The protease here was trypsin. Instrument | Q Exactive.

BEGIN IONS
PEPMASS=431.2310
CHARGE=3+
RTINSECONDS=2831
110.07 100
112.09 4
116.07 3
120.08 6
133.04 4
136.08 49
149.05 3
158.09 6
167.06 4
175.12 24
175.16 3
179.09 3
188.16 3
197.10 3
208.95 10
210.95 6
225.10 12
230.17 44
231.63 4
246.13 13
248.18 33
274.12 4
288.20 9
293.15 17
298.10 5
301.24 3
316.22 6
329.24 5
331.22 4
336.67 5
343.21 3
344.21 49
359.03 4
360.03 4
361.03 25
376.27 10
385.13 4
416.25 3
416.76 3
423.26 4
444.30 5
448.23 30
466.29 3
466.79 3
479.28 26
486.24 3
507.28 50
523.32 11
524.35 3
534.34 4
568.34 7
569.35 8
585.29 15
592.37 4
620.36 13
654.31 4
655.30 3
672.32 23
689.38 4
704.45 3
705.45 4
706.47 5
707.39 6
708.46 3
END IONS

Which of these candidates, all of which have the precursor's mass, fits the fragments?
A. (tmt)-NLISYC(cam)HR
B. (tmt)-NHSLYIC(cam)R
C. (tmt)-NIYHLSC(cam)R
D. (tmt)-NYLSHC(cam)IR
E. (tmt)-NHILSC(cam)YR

Candidate D. Matched b and y ions stand at 2 for A, 3 for B, 5 for C, 11 for D and 2 for E.

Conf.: almost certain, 99%
Peak annotations: 175.12: y1; 288.20: y2; 448.23: y3; 585.29: y4; 293.15: y4^2; 672.32: y5; 336.67: y5^2; 344.21: b1; 507.28: b2; 620.36: b3; 707.39: b4; 158.09: y1-NH3; 654.31: y5-H2O; 655.30: y5-NH3; 689.38: b4-H2O; 316.22: a1; 479.28: a2; 592.37: a3; 197.10: internal SH-CO; 225.10: internal SH; 246.13: internal C(cam)I-CO; 274.12: internal C(cam)I; 298.10: internal HC(cam); 385.13: internal SHC(cam); 110.07: imm. H; 112.09: imm. R-NH3; 133.04: imm. C(cam); 136.08: imm. Y; 230.17: cleaved tag